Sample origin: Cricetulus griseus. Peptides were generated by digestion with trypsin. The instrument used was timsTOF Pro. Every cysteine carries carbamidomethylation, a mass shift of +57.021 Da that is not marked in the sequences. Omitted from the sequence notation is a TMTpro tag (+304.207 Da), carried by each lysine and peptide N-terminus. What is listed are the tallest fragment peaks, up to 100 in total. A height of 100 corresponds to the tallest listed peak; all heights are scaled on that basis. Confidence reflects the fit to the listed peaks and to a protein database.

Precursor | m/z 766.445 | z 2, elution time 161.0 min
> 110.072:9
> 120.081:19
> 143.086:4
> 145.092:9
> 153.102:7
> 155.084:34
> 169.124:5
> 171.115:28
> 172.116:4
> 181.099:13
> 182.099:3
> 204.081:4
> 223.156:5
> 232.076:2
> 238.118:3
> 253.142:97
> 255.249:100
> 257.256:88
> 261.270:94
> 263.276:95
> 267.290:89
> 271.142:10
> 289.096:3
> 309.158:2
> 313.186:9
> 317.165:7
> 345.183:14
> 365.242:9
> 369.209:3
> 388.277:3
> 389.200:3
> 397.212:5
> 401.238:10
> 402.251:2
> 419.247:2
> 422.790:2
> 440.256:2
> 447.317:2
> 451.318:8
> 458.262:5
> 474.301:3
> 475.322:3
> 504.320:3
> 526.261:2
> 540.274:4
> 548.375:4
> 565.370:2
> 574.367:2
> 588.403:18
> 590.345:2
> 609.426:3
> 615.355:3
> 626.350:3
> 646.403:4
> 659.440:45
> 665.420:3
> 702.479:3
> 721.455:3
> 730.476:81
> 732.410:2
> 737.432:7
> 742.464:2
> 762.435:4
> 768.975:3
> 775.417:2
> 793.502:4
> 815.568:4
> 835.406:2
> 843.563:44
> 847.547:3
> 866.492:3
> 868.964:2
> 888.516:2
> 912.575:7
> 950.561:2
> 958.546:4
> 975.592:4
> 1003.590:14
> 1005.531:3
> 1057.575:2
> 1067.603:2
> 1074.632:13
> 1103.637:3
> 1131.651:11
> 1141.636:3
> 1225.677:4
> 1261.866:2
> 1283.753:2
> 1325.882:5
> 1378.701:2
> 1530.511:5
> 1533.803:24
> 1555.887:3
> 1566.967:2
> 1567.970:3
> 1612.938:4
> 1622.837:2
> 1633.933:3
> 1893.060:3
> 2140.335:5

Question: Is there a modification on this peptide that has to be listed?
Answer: Nope.

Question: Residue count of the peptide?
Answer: Length: 13 residues.

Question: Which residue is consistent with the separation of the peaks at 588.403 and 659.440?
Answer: Here the gap is 71.037, a match for alanine (A) with its residue mass of 71.037.

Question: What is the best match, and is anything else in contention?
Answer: GLIAAICAGPTAL
Estimated confidence: 0.99

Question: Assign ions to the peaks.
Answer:
m/z 401.238: y4
m/z 458.262: y5
m/z 1057.575: y11
m/z 475.322: b2
m/z 588.403: b3
m/z 659.440: b4
m/z 730.476: b5
m/z 843.563: b6
m/z 1003.590: b7
m/z 1074.632: b8
m/z 1131.651: b9
m/z 440.256: y5-H2O
m/z 447.317: a2
m/z 702.479: a5
m/z 815.568: a6
m/z 975.592: a7
m/z 289.096: int CAG

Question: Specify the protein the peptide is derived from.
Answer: protein deglycase (Park7, G3IEU2), residues 100 to 112.

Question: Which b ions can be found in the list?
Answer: b2, b3, b4, b5, b6, b7, b8 and b9.

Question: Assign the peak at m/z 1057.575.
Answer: At m/z 1057.575: y11, corresponding to the last 11 residues (IAAICAGPTAL), charge 1+.